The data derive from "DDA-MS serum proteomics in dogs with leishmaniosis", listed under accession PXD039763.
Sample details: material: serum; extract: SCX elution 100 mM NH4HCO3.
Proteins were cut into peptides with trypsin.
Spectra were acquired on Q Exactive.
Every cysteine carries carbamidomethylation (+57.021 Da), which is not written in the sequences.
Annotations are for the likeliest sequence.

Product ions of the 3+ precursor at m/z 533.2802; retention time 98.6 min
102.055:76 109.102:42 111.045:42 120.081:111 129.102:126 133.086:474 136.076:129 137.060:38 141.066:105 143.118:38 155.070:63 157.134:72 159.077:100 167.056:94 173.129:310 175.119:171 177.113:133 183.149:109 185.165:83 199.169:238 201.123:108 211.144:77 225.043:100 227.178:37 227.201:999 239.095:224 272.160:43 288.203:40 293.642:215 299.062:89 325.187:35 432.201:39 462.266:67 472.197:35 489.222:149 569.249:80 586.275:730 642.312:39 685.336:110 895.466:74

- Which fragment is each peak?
  y5 586.275, a2 173.129, y5^2 293.642, y1 175.119, y4 489.222, y6 685.336, b2 201.123, y5-17 569.249, y8 895.466, b3 272.160, y3 432.201, y4-17 472.197, b4-18 325.187

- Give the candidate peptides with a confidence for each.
  TVAACSLPIVPGPCR
Conf.: 99%

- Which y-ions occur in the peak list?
  y1, y3, y4, y5, y6 and y8.

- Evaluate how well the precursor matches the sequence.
  The mass error is +4.5 ppm, as the calculated m/z is 533.2778.

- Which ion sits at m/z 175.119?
  Peak m/z 175.119 -> y1: the last residue (R), charge 1+.